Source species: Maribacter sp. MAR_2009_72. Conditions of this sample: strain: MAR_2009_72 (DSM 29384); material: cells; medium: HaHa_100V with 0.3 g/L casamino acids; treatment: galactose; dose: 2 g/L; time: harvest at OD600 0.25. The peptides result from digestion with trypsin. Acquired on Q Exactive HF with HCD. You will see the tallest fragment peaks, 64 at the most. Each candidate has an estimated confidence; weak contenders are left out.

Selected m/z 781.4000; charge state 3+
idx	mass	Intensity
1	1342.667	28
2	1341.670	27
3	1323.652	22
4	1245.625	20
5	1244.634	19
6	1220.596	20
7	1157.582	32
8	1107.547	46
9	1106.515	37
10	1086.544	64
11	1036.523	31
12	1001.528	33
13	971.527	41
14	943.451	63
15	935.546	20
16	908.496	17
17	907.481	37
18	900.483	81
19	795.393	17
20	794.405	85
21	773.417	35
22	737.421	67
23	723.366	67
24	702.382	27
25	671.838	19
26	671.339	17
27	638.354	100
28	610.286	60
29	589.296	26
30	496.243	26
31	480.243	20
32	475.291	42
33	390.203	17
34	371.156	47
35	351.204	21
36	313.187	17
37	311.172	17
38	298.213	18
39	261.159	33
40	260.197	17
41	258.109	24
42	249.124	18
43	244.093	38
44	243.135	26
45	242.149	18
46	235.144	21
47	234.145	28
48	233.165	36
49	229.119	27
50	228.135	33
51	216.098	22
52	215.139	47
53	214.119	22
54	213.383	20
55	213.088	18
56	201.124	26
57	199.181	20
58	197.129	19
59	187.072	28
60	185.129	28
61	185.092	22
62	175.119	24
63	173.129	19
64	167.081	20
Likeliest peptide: LFEAQLALDPSADAYVYGGTLK
Assignment confidence: 99%
Other candidates: nothing close
Calculated mass: 2341.1842 Da | Intensity explained: 46% | Backbone bonds with an ion: 15 of 21 | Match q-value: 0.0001 | Neutral mass: 2341.178 Da
Fragment matches:
| m/z | ion |
|---|---|
| 201.124 | y_4-NH3++ |
| 216.098 | int(GGT) |
| 233.165 | a_2 |
| 258.109 | int(ADA) |
| 260.197 | y_2 |
| 261.159 | b_2 |
| 298.213 | int(LAL) |
| 313.187 | int(AQL) |
| 371.156 | int(DPSA) |
| 390.203 | b_3 |
| 475.291 | y_5 |
| 589.296 | b_5 |
| 638.354 | y_6 |
| 671.339 | y_13++ |
| 671.838 | y_13++ isotope |
| 702.382 | b_6 |
| 737.421 | y_7 |
| 773.417 | b_7 |
| 900.483 | y_8 |
| 971.527 | y_9 |
| 1001.528 | b_9 |
| 1086.544 | y_10 |
| 1157.582 | y_11 |
| 1244.634 | y_12 |
| 1323.652 | y_13-H2O |
| 1341.670 | y_13 |
| 1342.667 | y_13 isotope |